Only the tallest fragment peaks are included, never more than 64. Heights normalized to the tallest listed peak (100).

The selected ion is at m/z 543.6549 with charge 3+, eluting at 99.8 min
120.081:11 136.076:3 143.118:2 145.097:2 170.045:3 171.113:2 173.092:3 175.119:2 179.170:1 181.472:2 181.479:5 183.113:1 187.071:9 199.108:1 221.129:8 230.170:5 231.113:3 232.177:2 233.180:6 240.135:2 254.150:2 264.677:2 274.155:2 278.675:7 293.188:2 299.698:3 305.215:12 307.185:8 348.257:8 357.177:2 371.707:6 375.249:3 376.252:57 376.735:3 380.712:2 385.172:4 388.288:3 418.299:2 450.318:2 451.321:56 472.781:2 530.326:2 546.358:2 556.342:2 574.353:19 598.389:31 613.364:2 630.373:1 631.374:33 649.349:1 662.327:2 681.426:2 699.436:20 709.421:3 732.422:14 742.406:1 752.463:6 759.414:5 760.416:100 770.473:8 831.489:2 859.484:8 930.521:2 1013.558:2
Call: [+304.2071]-APTGEVATFK[+304.2071], firm, 99%
Modified residues: a TMTpro tag on the N-terminus and a TMTpro tag on K10
Monoisotopic mass: 1627.9431 Da
Matched intensity: 81%
Backbone bonds with an ion: 8 of 9
Protein match: Disco-interacting protein 2 homolog A (Dip2a, Q8BWT5)
Species: Mus musculus
Precursor neutral mass: 1627.943 Da
Fragment assignments:
- y1, 451.321
- y2, 598.389
- y2^2+, 299.698
- y3, 699.436
- y4, 770.473
- b1, 376.252
- b3, 574.353
- b4, 631.374
- b5, 760.416
- b6, 859.484
- b7, 930.521
- y3-18, 681.426
- y4-18, 752.463
- y4-18^2+, 376.735
- b3-18, 556.342
- b4-18, 613.364
- b5-18, 742.406
- b8-18, 1013.558
- a1, 348.257
- a3, 546.358
- a5, 732.422
- a6, 831.489
- int VA-28, 143.118
- int AT-28, 145.097
- int VA, 171.113
- int AT, 173.092
- int GE, 187.071
- int PT, 199.108
- int GEVA, 357.177
- int PTGE, 385.172
- F immonium, 120.081
- tag ion, 305.215

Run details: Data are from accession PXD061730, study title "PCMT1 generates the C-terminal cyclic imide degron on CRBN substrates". Organisms in this study: Homo sapiens and Mus musculus. The sample: run type: fraction series; material: hippocampus; tmt channels: wild type and Crbn knockout mice (4 each); fraction: 10. Digestion of the proteins employed trypsin. Instrument used: Orbitrap Eclipse. Fragmentation used: HCD.